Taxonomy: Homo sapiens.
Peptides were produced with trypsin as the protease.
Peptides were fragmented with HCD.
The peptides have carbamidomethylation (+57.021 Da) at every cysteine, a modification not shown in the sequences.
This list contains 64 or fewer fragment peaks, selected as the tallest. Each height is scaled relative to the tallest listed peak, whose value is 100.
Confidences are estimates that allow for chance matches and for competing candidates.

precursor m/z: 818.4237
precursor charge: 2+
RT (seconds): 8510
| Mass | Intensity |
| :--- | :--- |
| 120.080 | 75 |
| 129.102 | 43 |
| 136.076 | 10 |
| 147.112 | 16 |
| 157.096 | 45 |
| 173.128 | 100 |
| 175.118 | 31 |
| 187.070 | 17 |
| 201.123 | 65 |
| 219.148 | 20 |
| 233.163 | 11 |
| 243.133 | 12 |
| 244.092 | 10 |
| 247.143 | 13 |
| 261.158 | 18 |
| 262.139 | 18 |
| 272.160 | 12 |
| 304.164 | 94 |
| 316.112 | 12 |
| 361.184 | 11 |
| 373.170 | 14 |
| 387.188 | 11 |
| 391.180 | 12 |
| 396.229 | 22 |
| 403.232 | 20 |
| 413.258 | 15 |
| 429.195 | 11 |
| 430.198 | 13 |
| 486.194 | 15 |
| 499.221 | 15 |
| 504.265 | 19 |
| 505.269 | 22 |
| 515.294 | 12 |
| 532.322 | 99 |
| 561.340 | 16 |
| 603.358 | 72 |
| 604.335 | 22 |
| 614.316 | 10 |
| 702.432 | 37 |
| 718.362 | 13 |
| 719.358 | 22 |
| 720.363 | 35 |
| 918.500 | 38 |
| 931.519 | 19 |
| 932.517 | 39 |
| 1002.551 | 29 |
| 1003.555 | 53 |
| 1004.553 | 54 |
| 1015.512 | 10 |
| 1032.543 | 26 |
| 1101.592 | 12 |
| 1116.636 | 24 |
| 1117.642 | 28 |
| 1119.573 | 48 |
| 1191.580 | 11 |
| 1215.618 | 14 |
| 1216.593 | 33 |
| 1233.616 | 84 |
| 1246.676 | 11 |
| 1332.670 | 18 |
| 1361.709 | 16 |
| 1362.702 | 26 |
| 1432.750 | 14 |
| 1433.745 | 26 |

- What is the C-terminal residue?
  Arginine, R.

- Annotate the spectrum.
  y1 +R 175.118, y4 +PFL 532.322, y5 +A 603.358, y6 +V 702.432, y8 +TD 918.500, y9 +N 1032.543, y10 +S 1119.573, y11 +N 1233.616, b1 +[Carbamyl]-I 157.096, b2 +F 304.164, b3 +V 403.232, y4-NH3 515.294, y9-NH3 1015.512, y11-NH3 1216.593, a1 129.102, internal FV-CO 219.148, internal FL-CO 233.163, internal FV 247.143, internal FL 261.158, internal FVN 361.184, internal TDVA 387.188, immonium F 120.080

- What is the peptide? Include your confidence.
  [Carbamyl]-IFVNSNTDVAPFLR, 0.99

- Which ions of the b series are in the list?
  b1, b2 and b3.